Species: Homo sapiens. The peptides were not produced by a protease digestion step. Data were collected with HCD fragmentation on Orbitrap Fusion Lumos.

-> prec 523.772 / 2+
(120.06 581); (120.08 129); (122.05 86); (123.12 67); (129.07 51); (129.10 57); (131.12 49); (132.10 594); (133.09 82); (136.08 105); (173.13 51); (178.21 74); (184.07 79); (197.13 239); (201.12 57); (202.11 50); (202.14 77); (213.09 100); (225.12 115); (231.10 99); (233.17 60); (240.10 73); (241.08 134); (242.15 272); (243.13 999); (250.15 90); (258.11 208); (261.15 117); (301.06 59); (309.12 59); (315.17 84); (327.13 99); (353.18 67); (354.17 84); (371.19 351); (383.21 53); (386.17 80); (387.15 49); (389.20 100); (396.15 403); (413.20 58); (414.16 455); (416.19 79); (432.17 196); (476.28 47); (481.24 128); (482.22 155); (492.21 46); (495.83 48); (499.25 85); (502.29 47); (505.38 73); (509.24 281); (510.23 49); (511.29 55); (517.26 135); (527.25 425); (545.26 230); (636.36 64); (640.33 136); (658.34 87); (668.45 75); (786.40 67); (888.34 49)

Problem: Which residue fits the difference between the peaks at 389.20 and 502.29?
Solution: Gap 113.09: leucine or isoleucine (L/I), residue mass 113.08.

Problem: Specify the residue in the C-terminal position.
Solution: Leucine or isoleucine, symbol L/I.

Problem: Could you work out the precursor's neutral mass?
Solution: 1045.529 Da, from (m/z − 1.00728) × 2.

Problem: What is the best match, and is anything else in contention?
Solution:
- ETNSILQEL (confidence 99%)

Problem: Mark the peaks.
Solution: 243.13: y2-18, 132.10: y1, 414.16: b4-18, 527.25: b5-18, 371.19: y3-18, 242.15: internal LQ, 545.26: b5, 258.11: internal QE, 432.17: b4, 640.33: b6-18, 517.26: a5, 261.15: y2, 389.20: y3, 213.09: b2-18, 327.13: b3-18, 231.10: b2, 658.34: b6, 315.17: internal NSI, 240.10: internal QE-18, 786.40: b7, 201.12: internal SI, 173.13: internal SI-28, 502.29: y4